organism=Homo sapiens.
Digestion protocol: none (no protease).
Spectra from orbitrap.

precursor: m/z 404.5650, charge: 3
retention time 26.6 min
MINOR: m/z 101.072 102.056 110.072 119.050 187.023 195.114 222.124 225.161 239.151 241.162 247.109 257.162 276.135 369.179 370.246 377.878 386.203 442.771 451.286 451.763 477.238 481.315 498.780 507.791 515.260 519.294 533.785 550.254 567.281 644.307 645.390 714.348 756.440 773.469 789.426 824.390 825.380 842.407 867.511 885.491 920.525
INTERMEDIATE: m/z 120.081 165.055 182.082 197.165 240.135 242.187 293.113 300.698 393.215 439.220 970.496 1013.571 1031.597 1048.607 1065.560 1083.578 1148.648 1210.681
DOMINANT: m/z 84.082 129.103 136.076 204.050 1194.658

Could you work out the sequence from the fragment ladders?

Neutral mass 1210.673 Da (precursor m/z 404.5650, 3+).

y series, read from the C-terminus, starting from water plus a proton (19.018):
y1 182.082: +163.064 = Y
y3 439.220: +257.138 = a gap consistent with E + K, or R + T
y4 567.281: +128.061 = Q
y5 714.348: +147.067 = F
y6 842.407: +128.059 = Q
y7 970.496: +128.089 = K
y8 1083.578: +113.082 = L/I
Remainder from the last y ion to MH+: 128.10 = K

b ions: N-terminus first, starting mass one proton (1.007):
b2 242.187: +241.180 = a gap consistent with K + L/I
b? 773.469: +531.282 = a gap, not read here
Taking water and the last b ion from MH+ leaves 420.20 = a gap, not read here

Partial sequence: KLKQFQ[257.138 Da]Y. Mass does not tell L from I, so L stands for either.

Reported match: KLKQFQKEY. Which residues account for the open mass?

KE weighs 257.138, for the gap of 257.138.
Whole peptide: calculated 1210.671 Da, measured 1210.673.

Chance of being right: 99%
Fragment assignments: imm. K-NH3 84.082 | imm. Q 101.072 | imm. E 102.056 | imm. F 120.081 | imm. Y 136.076 | y1 182.082 | b2-NH3 225.161 | b4-NH3^2 241.162 | b2 242.187 | y2-H2O 293.113 | internal LKQ 370.246 | internal QKE 386.203 | y3 439.220 | b7-NH3^2 442.771 | b7^2 451.286 | y7-NH3^2 477.238 | b4-NH3 481.315 | y8-NH3^2 533.785 | y4-NH3 550.254 | y4 567.281 | y5 714.348 | b6-NH3 756.440 | b6 773.469 | y6-H2O 824.390 | y6-NH3 825.380 | y6 842.407 | y7 970.496 | y8 1083.578